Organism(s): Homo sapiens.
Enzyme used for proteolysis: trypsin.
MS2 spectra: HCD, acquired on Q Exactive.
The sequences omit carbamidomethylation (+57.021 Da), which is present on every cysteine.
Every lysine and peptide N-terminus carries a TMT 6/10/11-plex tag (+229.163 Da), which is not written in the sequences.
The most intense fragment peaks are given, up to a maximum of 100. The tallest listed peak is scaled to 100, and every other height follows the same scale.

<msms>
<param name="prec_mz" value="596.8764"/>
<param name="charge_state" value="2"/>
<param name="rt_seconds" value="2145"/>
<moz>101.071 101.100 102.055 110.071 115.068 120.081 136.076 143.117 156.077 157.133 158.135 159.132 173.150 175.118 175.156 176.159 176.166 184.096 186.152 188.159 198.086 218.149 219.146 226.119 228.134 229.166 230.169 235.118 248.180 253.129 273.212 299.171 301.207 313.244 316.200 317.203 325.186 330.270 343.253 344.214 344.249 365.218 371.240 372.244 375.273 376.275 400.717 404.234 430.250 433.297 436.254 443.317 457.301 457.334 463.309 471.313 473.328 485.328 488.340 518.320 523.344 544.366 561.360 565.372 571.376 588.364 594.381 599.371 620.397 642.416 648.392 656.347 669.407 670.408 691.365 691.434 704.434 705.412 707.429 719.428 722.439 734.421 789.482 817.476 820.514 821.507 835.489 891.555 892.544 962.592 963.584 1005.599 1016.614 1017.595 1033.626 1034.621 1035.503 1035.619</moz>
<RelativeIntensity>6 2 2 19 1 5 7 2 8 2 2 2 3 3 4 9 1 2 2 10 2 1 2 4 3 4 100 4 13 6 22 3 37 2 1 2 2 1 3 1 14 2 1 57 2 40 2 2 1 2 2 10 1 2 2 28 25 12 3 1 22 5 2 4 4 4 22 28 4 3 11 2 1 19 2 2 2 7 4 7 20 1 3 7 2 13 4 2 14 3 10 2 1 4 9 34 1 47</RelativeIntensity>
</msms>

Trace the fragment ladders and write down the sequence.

Neutral mass 1191.738 Da (precursor m/z 596.8764, 2+).

From the C-terminus, the y series, with water plus one proton (19.018) as its origin:
y1 376.275: +357.257 = K(+229.16)
y2 523.344: +147.069 = F
y3 594.381: +71.037 = A
y4 722.439: +128.058 = Q
y5 821.507: +99.068 = V
y6 892.544: +71.037 = A
From the last y ion to the whole peptide (MH+): 300.20 = A with the terminal +229.16

b series from the N-terminal end, starting value H+ (1.007):
b1 301.207: +300.200 = A with the terminal +229.16
b2 372.244: +71.037 = A
b3 471.313: +99.069 = V
b4 599.371: +128.058 = Q
b5 670.408: +71.037 = A
b6 817.476: +147.068 = F
From: last b ion; to: whole peptide (MH+ - H2O); difference: 357.26 = K(+229.16)

The peptide in the match is AAVQAFK, at 1191.738 Da by calculation.

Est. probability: 99%
Fragment annotation: y1 = 376.275; y2 = 523.344; y3 = 594.381; y4 = 722.439; y5 = 821.507; y6 = 892.544; b1 = 301.207; b2 = 372.244; b3 = 471.313; b4 = 599.371; b5 = 670.408; b6 = 817.476; y4-18 = 704.434; y4-17 = 705.412; a1 = 273.212; a2 = 344.249; a3 = 443.317; a4 = 571.376; a5 = 642.416; a6 = 789.482; precursor-17(2+) = 588.364; internal VQ = 228.134; internal AVQ = 299.171; immonium Q = 101.071; immonium F = 120.081; whole tag = 230.169